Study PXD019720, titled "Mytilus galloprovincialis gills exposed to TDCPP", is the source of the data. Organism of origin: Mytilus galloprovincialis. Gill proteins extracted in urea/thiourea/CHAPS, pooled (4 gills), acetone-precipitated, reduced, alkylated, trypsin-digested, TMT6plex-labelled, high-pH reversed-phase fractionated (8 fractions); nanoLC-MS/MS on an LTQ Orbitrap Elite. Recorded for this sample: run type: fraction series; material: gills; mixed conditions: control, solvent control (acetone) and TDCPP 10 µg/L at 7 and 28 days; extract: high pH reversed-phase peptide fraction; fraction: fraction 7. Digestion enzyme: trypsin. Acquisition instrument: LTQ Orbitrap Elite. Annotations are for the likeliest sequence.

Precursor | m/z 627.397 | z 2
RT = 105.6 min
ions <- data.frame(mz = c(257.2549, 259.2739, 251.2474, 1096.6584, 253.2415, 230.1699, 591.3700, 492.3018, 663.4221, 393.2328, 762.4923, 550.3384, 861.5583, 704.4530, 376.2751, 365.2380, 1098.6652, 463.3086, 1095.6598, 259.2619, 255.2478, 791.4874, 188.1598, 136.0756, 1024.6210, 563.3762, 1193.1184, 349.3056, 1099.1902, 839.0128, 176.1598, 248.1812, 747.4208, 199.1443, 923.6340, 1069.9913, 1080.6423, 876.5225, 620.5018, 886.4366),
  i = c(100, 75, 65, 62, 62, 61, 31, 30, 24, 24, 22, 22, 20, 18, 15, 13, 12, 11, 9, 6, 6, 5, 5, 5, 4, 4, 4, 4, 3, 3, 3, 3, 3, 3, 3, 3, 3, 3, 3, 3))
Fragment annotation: 136.0756 [imm Y], 230.1699 [tag ion], 365.2380 [a1], 376.2751 [y1], 393.2328 [b1], 463.3086 [y2], 492.3018 [b2], 550.3384 [y3], 563.3762 [a3], 591.3700 [b3], 663.4221 [y4], 704.4530 [b4], 762.4923 [y5], 791.4874 [b5], 861.5583 [y6]
Best candidate: [TMT6plex]-YVVLSSK[TMT6plex] (prob. 99%)
Mods: a TMT 6/10/11-plex tag on the N-terminus and a TMT 6/10/11-plex tag on K7
Bond coverage: 6 of 6
Source protein: alpha-L-fucosidase (MGAL_10B042384, A0A8B6GFK4)
Residues: 114-120
Order taken from the database: none